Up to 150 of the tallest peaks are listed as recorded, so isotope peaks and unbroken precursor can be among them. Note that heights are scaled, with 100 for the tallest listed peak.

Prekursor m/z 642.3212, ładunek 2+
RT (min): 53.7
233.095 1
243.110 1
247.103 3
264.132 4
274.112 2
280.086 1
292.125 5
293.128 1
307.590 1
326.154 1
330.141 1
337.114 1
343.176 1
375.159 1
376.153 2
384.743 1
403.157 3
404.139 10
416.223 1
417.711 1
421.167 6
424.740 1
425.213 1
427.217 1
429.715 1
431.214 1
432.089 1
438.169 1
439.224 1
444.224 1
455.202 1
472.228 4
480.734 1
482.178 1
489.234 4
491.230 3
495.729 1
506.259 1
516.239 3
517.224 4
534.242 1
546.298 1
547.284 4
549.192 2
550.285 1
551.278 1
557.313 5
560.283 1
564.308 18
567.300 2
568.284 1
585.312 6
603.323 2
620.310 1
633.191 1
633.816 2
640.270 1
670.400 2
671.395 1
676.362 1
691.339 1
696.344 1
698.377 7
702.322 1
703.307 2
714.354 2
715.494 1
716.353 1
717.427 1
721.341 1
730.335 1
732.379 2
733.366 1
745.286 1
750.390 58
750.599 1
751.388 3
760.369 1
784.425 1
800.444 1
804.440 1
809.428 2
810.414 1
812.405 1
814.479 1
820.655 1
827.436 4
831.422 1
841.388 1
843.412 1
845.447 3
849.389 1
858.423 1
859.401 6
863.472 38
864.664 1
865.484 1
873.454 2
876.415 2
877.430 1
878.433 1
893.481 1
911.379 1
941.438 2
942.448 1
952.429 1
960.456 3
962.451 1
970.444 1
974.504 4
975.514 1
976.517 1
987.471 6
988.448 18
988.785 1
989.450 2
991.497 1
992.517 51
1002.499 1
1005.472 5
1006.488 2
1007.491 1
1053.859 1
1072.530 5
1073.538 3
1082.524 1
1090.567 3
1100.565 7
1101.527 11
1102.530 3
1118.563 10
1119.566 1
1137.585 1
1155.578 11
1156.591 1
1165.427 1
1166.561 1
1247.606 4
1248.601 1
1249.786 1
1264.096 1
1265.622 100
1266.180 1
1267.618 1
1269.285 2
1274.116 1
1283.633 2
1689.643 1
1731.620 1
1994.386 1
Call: QYEIWRELF
Estimated confidence: 0.99
Calculated mass: 1282.6346 Da
Backbone bonds with an ion: 8 of 8
Neutral mass: 1282.628 Da
Peak labels: 264.132 a2, 274.112 b2-H2O, 292.125 b2, 293.128 b2 M+1, 403.157 b3-H2O, 404.139 b3-NH3, 421.167 b3, 429.715 b6-H2O²⁺, 472.228 internal-WRE, 506.259 a4, 516.239 b4-H2O, 517.224 b4-NH3, 534.242 b4, 546.298 y4-H2O, 547.284 y4-NH3, 551.278 b8-NH3²⁺, 564.308 y4, 585.312 internal-EIWR, 633.816 precursor-NH3²⁺, 702.322 b5-H2O, 703.307 b5-NH3, 732.379 y5-H2O, 733.366 y5-NH3, 750.390 y5, 751.388 y5 M+1, 845.447 y6-H2O, 858.423 b6-H2O, 859.401 b6-NH3, 863.472 y6, 876.415 b6, 877.430 b6 M+1, 878.433 b6 M+2, 974.504 y7-H2O, 975.514 y7-H2O M+1, 976.517 y7-H2O M+2, 987.471 b7-H2O, 988.448 b7-NH3, 989.450 b7-NH3 M+1, 992.517 y7, 1005.472 b7, 1006.488 b7 M+1, 1007.491 b7 M+2, 1090.567 a8, 1100.565 b8-H2O, 1101.527 b8-NH3, 1102.530 b8-NH3 M+1, 1118.563 b8, 1119.566 b8 M+1, 1137.585 y8-H2O, 1155.578 y8, 1156.591 y8 M+1, 1283.633 precursor

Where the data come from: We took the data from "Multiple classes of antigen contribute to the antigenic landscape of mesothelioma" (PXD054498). This sample is of Homo sapiens origin. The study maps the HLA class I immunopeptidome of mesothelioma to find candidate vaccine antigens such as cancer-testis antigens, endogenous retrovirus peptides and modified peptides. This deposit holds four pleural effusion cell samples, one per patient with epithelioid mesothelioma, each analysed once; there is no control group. Sample details: material: pleural effusion cells; clinical group: epithelioid malignant pleural mesothelioma; extract: HLA class I peptides (W6/32 immunoprecipitation). Digestion: none; peptides measured without protease treatment. Note that the instrument was Bruker Daltonics timsTOF series.